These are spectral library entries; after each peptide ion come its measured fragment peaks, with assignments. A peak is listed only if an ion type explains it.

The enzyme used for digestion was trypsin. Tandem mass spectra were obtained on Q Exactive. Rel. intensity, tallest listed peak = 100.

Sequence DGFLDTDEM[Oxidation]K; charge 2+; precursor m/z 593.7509
84.045 (1) <imm E-H2O> | 84.081 (5) <imm K-NH3> | 86.097 (20) <imm L/I> | 88.040 (1) <a1> | 102.055 (1) <imm E> | 120.081 (100) <imm F> | 129.102 (9) <y1-H2O> | 130.086 (3) <y1-NH3> |
145.061 (1) <a2> | 147.113 (5) <y1> | 173.056 (6) <b2> | 201.123 (3) <int(LD-CO)> | 217.082 (1) <int(DT)> | 229.118 (1) <int(LD)> | 230.150 (3) <y2-CH4SO> | 294.148 (4) <y2> |
320.124 (11) <b3> | 405.180 (1) <y3-H2O> | 423.190 (1) <y3> | 575.267 (4) <y5-CH4SO> | 639.267 (5) <y5> | 690.295 (9) <y6-CH4SO> | 736.283 (1) <y6-H2O> | 754.293 (10) <y6> |
803.378 (8) <y7-CH4SO> | 867.377 (8) <y7>
Posterior probability: 0.99

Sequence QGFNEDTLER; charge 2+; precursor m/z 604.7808
84.045 (33) <imm E-H2O> | 86.097 (36) <imm L/I> | 87.056 (11) <imm N> | 101.072 (18) <a1> | 102.055 (15) <imm E> | 120.081 (100) <imm F> | 158.093 (8) <a2> | 168.077 (28) <b2-H2O> |
169.061 (8) <b2-NH3> | 175.119 (48) <y1> | 186.088 (11) <b2> | 243.134 (10) <int(LE)> | 262.119 (9) <int(FN)> | 304.162 (16) <y2> | 316.129 (8) <b3-NH3> | 417.246 (9) <y3> |
430.173 (7) <b4-NH3> | 518.294 (30) <y4> | 559.214 (3) <b5-NH3> | 595.775 (7) <prec-H2O(2+)> | 633.320 (23) <y5> | 744.353 (10) <y6-H2O> | 762.365 (17) <y6> | 876.406 (19) <y7> |
1023.471 (16) <y8> | 1080.498 (8) <y9>
Posterior probability: 0.99

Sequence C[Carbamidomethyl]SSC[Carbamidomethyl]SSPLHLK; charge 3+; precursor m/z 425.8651
110.072 (90) <imm H> | 129.102 (100) <y1-H2O> | 130.086 (51) <y1-NH3> | 133.043 (87) <a1> | 147.113 (63) <y1> | 220.075 (21) <a2> | 248.070 (36) <b2> | 260.197 (13) <y2> |
317.091 (26) <b3-H2O> | 335.102 (16) <b3> | 348.203 (28) <int(PLH)> | 397.256 (25) <y3> | 607.393 (43) <y5>
Posterior probability: 0.99

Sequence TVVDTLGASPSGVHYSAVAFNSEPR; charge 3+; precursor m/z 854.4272
187.108 (3) <int(VD-CO)> | 187.144 (8) <int(TL-CO)> | 197.128 (3) <int(TL-H2O)> | 199.108 (8) <int(EP-CO)> | 201.123 (100) <b2> | 215.103 (9) <int(VD)> | 215.139 (6) <int(TL)> | 217.082 (10) <int(DT)> |
227.103 (23) <int(EP)> | 242.150 (3) <int(LGA)> | 255.145 (4) <y2-NH3> | 272.172 (54) <y2> | 298.140 (20) <int(VDT-H2O)> | 300.192 (10) <b3> | 314.170 (4) <int(VVD)> | 316.150 (24) <int(VDT)> |
397.208 (3) <b4-H2O> | 415.218 (7) <b4> | 488.248 (3) <y4> | 498.255 (9) <b5-H2O> | 516.266 (8) <b5> | 602.288 (9) <y5> | 611.340 (3) <b6-H2O> | 749.357 (11) <y6> |
820.395 (28) <y7> | 859.417 (7) <y16(2+)> | 919.464 (14) <y8> | 966.962 (9) <y19(2+)> | 967.463 (16) <y19(2+)+i> | 990.499 (10) <y9> | 1077.532 (34) <y10> | 1136.556 (15) <b23-H2O(2+)> |
1181.074 (3) <y23(2+)> | 1240.596 (31) <y11> | 1377.655 (31) <y12> | 1533.738 (4) <y14> | 1620.774 (4) <y15> | 1717.818 (10) <y16>
Posterior probability: 0.99